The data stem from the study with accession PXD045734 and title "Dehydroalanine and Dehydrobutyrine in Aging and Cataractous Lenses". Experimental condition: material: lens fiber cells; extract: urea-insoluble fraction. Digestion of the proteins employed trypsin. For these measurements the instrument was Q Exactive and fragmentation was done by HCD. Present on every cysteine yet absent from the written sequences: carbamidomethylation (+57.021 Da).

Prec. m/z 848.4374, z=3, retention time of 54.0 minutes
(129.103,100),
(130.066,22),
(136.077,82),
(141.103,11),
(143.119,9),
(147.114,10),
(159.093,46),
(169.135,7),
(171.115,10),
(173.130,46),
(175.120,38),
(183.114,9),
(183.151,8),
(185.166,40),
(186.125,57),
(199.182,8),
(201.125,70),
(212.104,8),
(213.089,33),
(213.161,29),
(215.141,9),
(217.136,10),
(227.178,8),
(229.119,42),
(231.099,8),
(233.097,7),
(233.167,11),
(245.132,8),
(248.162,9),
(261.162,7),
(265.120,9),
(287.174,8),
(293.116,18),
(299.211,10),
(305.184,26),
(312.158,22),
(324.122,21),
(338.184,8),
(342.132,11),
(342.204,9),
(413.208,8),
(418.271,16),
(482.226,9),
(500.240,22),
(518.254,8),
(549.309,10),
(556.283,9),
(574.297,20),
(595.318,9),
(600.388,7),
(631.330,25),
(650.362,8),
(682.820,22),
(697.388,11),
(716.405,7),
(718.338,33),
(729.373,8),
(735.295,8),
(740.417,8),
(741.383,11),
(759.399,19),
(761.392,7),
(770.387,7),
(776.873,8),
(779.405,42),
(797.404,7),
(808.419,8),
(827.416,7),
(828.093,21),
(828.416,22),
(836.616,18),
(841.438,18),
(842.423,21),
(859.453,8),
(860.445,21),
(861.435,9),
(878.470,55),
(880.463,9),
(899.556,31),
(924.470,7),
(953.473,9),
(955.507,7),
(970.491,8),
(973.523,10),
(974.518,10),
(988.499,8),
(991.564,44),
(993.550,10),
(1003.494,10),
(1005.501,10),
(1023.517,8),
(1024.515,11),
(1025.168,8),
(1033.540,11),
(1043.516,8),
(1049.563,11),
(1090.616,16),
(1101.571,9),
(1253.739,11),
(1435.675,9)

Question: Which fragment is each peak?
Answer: y(2) +KT at 248.162, y(3) +G at 305.184, y(4) +I at 418.271, y(5) +M at 549.309, y(6) +T at 650.362, y(7) +E at 779.405, y(8) +V at 878.470, y(9) +I at 991.564, y(10) +V at 1090.616, y(15)^2 at 842.423, b(2) +IS at 201.125, b(5) +TES at 518.254, b(6) +I at 631.330, b(7) +Q at 759.399, b(8) +T at 860.445, b(9) +Y at 1023.517, y(3)-H2O at 287.174, y(7)-H2O at 761.392, y(8)-NH3 at 861.435, y(9)-H2O at 973.523, y(9)-NH3 at 974.518, b(2)-H2O at 183.114, b(4)-H2O at 413.208, b(5)-H2O at 500.240, b(7)-H2O at 741.383, b(9)-H2O at 1005.501, b(13)-H2O at 1435.675, a(2) at 173.130, IGK internal at 299.211, IVE internal at 342.204, imm Y at 136.077

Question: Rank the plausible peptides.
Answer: ISTESIQTYEETAVIVETMIGKT 98%

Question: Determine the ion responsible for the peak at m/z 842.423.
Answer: That's y(15)^2 at m/z 842.423, in other words the last 15 residues (YEETAVIVETMIGKT), charge 2+.

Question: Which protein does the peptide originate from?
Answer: Filensin (BFSP1, Q12934), residues 631 to 653.